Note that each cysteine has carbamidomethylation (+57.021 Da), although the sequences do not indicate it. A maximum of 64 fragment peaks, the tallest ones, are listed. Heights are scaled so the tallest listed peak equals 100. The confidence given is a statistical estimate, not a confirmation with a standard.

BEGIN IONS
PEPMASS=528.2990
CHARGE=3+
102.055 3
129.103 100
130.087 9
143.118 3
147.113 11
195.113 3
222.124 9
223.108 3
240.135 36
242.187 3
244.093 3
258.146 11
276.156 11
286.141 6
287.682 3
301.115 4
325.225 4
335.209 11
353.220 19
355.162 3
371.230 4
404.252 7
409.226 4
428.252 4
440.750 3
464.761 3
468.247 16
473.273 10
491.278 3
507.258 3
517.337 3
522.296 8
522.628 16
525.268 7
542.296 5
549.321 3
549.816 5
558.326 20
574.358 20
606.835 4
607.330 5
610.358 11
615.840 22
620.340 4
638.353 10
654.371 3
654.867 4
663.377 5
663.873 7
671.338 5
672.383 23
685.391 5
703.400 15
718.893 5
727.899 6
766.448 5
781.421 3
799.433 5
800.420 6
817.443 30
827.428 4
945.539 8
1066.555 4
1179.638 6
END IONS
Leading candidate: [Glu->pyro-Glu]-EKIPLIY[Phospho]FIKEK, probability 0.90
Mods: cyclisation to pyroglutamate on the N-terminus and phosphorylation on Y7 | Molecular formula: C75H120N15O20P | Calculated monoisotopic mass: 1581.8572 Da | Explained intensity: 62% | Order taken from the database: E1-K2, P4-F8
Ion assignments:
y_1+	147.11
y_2+	276.16
y_3+	404.25
y_4+	517.34
y_9++	615.84
y_10++	672.38
b_2+	240.14
b_3+	353.22
b_8+	1066.56
b_9+	1179.64
b_10++	654.37
b_11++	718.89
y_1-H2O+	129.10
y_1-NH3+	130.09
y_2-H2O+	258.15
y_9-H2O++	606.84
y_9-NH3++	607.33
y_10-H2O++	663.38
y_10-NH3++	663.87
y_11-NH3++	727.90
b_2-H2O+	222.12
b_2-NH3+	223.11
b_3-H2O+	335.21
b_8-NH3++	525.27
a_3+	325.23
parent-H2O+++	522.30
parent-NH3+++	522.63
internal KI	242.19
internal IKE	371.23
internal PLIY[Phospho]FI	827.43
imm. E	102.06
b_10++ isotope	654.87

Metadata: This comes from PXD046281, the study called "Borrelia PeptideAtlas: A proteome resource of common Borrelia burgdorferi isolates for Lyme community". The origin of the sample is Borreliella burgdorferi. Experimental condition: run type: fraction series; strain: B31-5A4; extract: total proteome, high pH reversed-phase fractionation; fraction: fraction 14.